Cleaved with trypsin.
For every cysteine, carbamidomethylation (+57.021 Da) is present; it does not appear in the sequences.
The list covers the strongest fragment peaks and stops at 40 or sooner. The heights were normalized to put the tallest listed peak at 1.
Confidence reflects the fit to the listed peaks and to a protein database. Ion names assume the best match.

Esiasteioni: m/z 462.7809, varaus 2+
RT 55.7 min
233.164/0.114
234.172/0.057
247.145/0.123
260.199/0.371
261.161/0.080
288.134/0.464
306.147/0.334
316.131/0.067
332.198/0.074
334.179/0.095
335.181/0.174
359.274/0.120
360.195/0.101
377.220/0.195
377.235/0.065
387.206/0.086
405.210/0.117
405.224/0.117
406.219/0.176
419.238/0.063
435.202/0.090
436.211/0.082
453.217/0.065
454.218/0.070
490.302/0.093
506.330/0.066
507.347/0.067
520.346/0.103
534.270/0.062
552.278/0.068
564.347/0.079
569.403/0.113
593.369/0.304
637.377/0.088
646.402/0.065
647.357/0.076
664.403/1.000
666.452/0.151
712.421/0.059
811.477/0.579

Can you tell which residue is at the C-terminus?
K (lysine).

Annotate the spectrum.
260.199,y2 +LK
520.346,y4 +FI
405.210,b3 +EFK
552.278,b4 +F
387.206,b3-H2O
534.270,b4-H2O
647.357,b5-H2O
377.220,a3

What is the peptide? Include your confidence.
EFKFILK (confidence 90%)